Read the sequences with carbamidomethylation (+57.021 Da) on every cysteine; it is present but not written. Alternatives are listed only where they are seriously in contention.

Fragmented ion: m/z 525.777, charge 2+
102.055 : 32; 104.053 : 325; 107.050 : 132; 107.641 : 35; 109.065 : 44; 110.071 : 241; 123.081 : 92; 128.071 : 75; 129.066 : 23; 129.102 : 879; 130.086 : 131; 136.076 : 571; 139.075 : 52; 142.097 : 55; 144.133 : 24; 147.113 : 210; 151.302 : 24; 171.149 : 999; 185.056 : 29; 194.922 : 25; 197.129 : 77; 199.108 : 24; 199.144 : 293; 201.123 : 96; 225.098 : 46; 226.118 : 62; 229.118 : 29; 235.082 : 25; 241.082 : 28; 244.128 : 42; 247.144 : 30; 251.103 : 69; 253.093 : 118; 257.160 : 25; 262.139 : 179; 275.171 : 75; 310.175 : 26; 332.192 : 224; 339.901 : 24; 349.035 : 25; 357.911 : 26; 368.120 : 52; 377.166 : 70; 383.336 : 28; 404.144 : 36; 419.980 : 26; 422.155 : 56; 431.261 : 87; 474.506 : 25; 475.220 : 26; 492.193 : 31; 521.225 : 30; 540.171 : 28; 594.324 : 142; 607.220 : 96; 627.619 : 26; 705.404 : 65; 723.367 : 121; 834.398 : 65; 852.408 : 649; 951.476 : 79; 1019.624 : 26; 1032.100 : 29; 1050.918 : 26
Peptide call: VVEEYVGQK
ID confidence: 99%
Could also be: -
Chemical formula: C47H75N11O16
Theoretical neutral mass: 1049.5393 Da
Bond coverage: 8 of 8
Protein match: Citrate synthase (gltA, Q59977)
Species: Synechocystis sp.
Order taken from the database: none
Peak assignments: 102.055 is immonium E, 129.102 is y1-H2O, 130.086 is y1-NH3, 136.076 is immonium Y, 147.113 is y1, 171.149 is a2, 199.144 is b2, 201.123 is internal VE-CO, 229.118 is internal VE, 257.160 is y2-H2O, 275.171 is y2, 310.175 is b3-H2O, 332.192 is y3, 404.144 is internal EEY-H2O, 422.155 is internal EEY, 431.261 is y4, 521.225 is internal VEEY, 594.324 is y5, 723.367 is y6, 834.398 is y7-H2O, 852.408 is y7, 951.476 is y8

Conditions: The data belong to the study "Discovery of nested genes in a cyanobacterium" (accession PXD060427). Taxonomy: Synechocystis sp. PCC 6803. Peptides were generated by digestion with trypsin. Which instrument? Q Exactive HF. These are deconvoluted peaks, so an ion of higher charge, the precursor included, can appear at its 1+ m/z.